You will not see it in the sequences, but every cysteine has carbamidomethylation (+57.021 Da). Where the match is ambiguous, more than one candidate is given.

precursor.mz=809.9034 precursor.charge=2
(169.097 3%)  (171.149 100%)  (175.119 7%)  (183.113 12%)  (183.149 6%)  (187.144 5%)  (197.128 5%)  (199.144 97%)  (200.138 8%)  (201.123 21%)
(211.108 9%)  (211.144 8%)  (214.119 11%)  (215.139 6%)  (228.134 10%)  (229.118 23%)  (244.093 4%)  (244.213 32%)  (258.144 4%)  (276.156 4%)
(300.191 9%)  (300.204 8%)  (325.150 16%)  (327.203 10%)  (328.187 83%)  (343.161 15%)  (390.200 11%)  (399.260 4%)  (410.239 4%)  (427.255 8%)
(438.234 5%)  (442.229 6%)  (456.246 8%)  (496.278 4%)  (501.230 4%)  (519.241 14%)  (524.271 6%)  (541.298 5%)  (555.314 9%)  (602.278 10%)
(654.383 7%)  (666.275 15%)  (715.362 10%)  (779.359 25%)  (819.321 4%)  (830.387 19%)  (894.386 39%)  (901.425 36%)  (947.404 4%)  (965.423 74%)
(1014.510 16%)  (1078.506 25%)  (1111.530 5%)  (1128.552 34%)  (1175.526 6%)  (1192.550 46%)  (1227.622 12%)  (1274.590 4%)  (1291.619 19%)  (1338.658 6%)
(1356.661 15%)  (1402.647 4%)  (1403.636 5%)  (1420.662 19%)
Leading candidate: VVEVNLADLM(+15.99)ENEK (almost certain)
Formula: C68H115N17O26S; Monoisotopic mass: 1617.7920 Da; Bonds covered: 11 of 13; Precursor neutral mass: 1617.792 Da; Residues whose order the peaks leave open: E13-K14
Interpreted peaks: 171.149 = a2, 199.144 = b2, 328.187 = b3, 965.423 = y8, 1192.550 = y10, 894.386 = y7, 901.425 = y8-CH4SO, 1128.552 = y10-CH4SO, 1078.506 = y9, 779.359 = y6, 229.118 = internal VE, 201.123 = internal VE-CO, 1291.619 = y11, 830.387 = y7-CH4SO, 1420.662 = y12, 1014.510 = y9-CH4SO, 325.150 = internal EVN-H2O, 1356.661 = y12-CH4SO, 666.275 = y5, 343.161 = internal EVN, 519.241 = y4, 1227.622 = y11-CH4SO, 214.119 = internal VN, 390.200 = y3, 228.134 = internal NL, 715.362 = y6-CH4SO, 602.278 = y5-CH4SO, 327.203 = internal VNL, 211.108 = internal VE-H2O, 300.191 = a3, 456.246 = internal EVNL, 427.255 = b4, 200.138 = internal NL-CO, 654.383 = b6, 1175.526 = y10-NH3, 442.229 = internal VEVN, 524.271 = b5-NH3, 541.298 = b5, 1403.636 = y12-NH3, 399.260 = a4, 276.156 = y2, 1402.647 = y12-H2O, 501.230 = y4-H2O, 244.093 = internal EN, 258.144 = y2-H2O, 1274.590 = y11-NH3

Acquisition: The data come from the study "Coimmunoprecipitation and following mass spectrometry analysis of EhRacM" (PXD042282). Sample organism: Entamoeba histolytica HM-1:IMSS. Sample details: strain: HM-1:IMSS; material: trophozoites; genotype: empty vector (pEhEx-HA mock); treatment: DSP crosslinking; medium: BIS medium; extract: anti-HA co-immunoprecipitation eluate. Digestion protease: trypsin. Data acquired on Orbitrap Fusion Lumos.